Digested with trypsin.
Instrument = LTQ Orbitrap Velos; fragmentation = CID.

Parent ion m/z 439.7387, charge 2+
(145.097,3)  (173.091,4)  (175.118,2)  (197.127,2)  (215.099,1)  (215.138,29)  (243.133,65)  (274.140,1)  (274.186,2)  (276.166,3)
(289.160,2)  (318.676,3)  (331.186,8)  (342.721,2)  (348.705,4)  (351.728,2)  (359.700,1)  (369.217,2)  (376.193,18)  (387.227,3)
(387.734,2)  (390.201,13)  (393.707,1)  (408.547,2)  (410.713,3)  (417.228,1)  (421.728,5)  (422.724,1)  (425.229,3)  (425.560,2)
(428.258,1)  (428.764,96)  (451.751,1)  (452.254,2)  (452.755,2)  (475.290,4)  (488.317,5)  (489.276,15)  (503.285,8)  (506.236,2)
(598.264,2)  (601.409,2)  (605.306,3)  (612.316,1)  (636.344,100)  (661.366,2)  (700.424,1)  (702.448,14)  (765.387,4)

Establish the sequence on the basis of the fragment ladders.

The precursor m/z of 439.7387 at charge 2+ translates to a neutral mass of 877.463 Da.

y ions in order from the C-terminus, measured from water plus a proton (19.018):
y1 175.118: +156.100 = R
y2 289.160: +114.042 = N
y3 376.193: +87.033 = S
y4 489.276: +113.083 = L/I
y5 636.344: +147.068 = F
y6 765.387: +129.043 = E
Delta (MH+ - last y): 113.08 = L/I

b series | from N-terminus | start H+ (1.007):
b2 243.133: +242.126 = possibly E + L/I, or K + N
b3 390.201: +147.068 = F
b4 503.285: +113.084 = L/I
End of the b ladder to MH+ - H2O: 357.17 = residues not identified by this step

matched_peptide = IEFISNR; calculated_mass = 877.466 Da. The steps do not tell L from I, so the letters chosen there are not shown by the ladders.

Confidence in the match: secure, 99%
Fragment ions: 175.118 y1, 215.138 a2, 243.133 b2, 289.160 y2, 318.676 y5^2, 376.193 y3, 390.201 b3, 475.290 a4, 489.276 y4, 503.285 b4, 636.344 y5, 765.387 y6